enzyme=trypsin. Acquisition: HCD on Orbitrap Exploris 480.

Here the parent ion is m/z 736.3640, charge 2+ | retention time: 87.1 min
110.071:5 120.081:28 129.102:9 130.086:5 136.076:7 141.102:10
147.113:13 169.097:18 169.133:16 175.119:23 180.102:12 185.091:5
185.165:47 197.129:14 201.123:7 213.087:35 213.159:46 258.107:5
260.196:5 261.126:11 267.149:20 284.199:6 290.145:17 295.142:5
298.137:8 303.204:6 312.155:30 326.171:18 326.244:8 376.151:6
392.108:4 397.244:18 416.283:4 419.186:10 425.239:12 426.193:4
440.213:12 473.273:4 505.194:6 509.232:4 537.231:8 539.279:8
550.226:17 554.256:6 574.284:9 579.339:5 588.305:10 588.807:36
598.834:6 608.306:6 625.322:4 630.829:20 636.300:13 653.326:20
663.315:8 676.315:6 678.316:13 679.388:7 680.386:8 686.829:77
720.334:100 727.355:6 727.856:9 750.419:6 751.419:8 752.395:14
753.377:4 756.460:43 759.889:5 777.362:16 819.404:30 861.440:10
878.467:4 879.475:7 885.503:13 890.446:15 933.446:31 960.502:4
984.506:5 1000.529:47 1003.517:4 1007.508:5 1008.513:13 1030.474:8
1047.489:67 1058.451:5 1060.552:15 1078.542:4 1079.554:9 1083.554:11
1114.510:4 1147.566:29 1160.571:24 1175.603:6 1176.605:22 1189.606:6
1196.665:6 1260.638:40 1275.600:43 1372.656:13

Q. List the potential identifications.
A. VPDINNVGLMEDR - 99%

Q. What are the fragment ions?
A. {"a2": 169.133, "y1": 175.119, "int. PD-CO": 185.091, "b2": 197.129, "int. PD": 213.087, "y2": 290.145, "b3": 312.155, "int. PDI": 326.171, "a4": 397.244, "y3": 419.186, "b4": 425.239, "int. PDIN": 440.213, "b5": 539.279, "y4": 550.226, "int. PDINN": 554.256, "b6-NH3": 636.300, "b6": 653.326, "y5": 663.315, "y12-NH3^2+": 678.316, "y12^2+": 686.829, "y6": 720.334, "prec-H2O^2+": 727.355, "prec-NH3^2+": 727.856, "b7": 752.395, "y7": 819.404, "y8": 933.446, "y9": 1047.489, "y10": 1160.571, "y11": 1275.600, "y12": 1372.656}
Probably co-isolated: VIIM(ox)DEPTAALGVK, 2+, precursor 736.91. Ions: y1 147.113, b2 213.159, y3 303.204, b3 326.244, b5 588.305, y8 756.460, y9 885.503, y10 1000.529, y11 1147.566